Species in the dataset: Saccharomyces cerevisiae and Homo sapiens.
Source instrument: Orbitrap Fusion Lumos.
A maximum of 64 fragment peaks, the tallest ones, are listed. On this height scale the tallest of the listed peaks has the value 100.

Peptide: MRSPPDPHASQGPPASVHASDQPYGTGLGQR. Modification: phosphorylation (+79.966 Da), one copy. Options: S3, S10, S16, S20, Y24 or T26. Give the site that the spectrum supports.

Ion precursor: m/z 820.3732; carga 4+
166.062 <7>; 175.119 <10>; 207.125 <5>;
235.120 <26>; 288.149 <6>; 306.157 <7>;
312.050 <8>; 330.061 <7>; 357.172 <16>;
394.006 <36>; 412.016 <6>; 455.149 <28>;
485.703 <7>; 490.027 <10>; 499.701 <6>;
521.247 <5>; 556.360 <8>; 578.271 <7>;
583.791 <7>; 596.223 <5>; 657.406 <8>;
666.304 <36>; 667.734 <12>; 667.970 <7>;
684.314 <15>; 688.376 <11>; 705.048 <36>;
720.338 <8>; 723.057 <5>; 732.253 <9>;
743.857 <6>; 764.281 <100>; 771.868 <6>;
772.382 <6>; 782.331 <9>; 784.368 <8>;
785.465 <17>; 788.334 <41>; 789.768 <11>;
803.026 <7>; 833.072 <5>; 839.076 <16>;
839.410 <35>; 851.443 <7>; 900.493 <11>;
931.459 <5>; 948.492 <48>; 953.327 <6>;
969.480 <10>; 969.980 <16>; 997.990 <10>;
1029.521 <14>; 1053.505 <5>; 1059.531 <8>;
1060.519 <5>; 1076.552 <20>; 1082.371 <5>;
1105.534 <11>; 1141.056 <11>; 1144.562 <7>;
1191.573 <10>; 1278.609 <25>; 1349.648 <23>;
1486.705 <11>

S3 fits b3 at 455.149, b6 at 764.281 and y25+++ at 839.076; the alternative, S10, fails to. What is seen for b3 at 455.149, b6 at 764.281 and y25+++ at 839.076 fits S3 and does not fit S16. What is seen for b3 at 455.149, b6 at 764.281 and y12 at 1278.609 fits S3 and does not fit S20. Localized to S3: MRS[+79.9663]PPDPHASQGPPASVHASDQPYGTGLGQR.

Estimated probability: 99%
What each peak is:
- 764.28: b6
- 948.49: y9
- 666.30: b6-H3PO4
- 839.41: y25+++ iso1
- 455.15: b3
- 235.12: internal PH
- 1278.61: y12
- 1349.65: y13
- 1076.55: y10
- 969.98: y19++ iso1
- 357.17: b3-H3PO4
- 839.08: y25+++
- 688.38: y7
- 1105.53: y22++
- 1141.06: y23++
- 1486.71: y14
- 969.48: y19++
- 1191.57: y11
- 175.12: y1
- 997.99: y20++
- 1059.53: y10-NH3
- 851.44: y8
- 578.27: internal PHASQG
- 306.16: internal PHA
- 499.70: b8++
- 743.86: y14++
- 288.15: b2
- 207.13: internal PH-CO
- 1053.51: y21-NH3++
- 931.46: y9-NH3
- 1060.52: y10-NH3 iso1
- 521.25: internal PHASQ